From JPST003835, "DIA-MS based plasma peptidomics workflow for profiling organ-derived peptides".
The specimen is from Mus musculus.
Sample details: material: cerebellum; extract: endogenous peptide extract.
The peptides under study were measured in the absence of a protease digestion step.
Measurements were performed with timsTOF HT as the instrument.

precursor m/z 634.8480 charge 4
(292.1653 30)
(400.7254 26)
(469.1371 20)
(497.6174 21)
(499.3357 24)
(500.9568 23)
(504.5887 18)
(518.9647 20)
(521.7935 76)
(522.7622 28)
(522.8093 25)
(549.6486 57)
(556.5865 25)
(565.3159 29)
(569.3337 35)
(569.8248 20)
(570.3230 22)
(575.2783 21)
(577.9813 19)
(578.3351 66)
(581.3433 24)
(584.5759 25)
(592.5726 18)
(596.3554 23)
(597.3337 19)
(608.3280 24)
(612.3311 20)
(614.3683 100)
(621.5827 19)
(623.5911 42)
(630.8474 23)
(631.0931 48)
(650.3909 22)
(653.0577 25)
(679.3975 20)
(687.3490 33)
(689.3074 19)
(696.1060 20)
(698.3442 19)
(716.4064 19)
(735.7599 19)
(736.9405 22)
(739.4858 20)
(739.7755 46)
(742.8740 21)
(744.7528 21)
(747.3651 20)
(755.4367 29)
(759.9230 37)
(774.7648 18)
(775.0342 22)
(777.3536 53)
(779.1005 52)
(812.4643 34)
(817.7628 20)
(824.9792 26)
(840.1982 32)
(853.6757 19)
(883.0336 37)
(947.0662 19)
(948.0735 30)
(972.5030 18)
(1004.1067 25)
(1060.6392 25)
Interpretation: RTKIDWNKILSYKIGKEMQNA, 0.90
Mods: none
Monoisotopic mass: 2535.3632 Da
Precursor mass error: -0.1 ppm
Share of listed intensity explained: 32%
Interpreted peaks:
400.7254  b6++
499.3357  b4
521.7935  b8++
549.6486  b13+++
569.3337  b9-H2O++
569.8248  b9-NH3++
570.3230  b9-NH3++ iso1
578.3351  b9++
596.3554  b5-H2O
597.3337  b5-NH3
614.3683  b5
735.7599  b18+++
759.9230  b12++
777.3536  y7